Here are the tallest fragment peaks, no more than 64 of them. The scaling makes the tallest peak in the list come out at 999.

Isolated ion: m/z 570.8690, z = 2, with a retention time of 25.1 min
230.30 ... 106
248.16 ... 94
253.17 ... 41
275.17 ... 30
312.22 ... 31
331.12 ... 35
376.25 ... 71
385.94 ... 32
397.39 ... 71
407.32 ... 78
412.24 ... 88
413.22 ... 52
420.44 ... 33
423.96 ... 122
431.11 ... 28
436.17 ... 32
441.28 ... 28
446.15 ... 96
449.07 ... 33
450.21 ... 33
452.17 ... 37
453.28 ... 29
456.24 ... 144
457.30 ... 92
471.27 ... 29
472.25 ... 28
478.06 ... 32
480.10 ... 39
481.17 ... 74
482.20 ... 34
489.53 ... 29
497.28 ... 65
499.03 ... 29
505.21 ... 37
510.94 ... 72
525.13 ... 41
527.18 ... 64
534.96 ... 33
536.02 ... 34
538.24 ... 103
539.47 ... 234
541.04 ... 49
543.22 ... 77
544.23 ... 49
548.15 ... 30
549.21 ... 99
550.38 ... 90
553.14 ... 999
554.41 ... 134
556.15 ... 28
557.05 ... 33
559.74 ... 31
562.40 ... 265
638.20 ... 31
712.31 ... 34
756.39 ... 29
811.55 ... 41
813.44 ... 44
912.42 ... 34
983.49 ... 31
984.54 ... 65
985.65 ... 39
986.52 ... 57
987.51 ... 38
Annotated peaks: 331.12 b1 +[TMT6plex]-T | 312.22 y3-NH3 | 412.24 b2-H2O
Hits:
1. [TMT6plex]-TVIVK[Acetyl]GPR 90%
Modified residues: a TMT 6/10/11-plex tag on the N-terminus and acetylation on K5 | Molecular formula: C49[13C]4H94N13[15N]O13 | Monoisotopic mass: 1139.7229 Da | Intensity explained: 3% | Backbone bonds with an ion: 1 of 7 | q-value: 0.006 | Source protein: Large ribosomal subunit protein uL6 (RPL9, P32969) | Stretches of unproven order: V2-R8

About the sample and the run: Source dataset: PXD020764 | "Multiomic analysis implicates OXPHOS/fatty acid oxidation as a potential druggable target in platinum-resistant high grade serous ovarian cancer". The sample material stems from Homo sapiens. Experimental condition: material: cells; health: high grade serous ovarian cancer; extract: acetyl-lysine peptide enrichment (acetylome); multiplexed conditions: cell line pairs (platinum-sensitive and resistant), carboplatin 8 h, 24 h or vehicle, plus bridge channel. Digestion of the proteins employed trypsin. For these measurements the instrument was Orbitrap Fusion and fragmentation was done by CID. Low-resolution MS/MS; allow 0.5 m/z on fragment masses.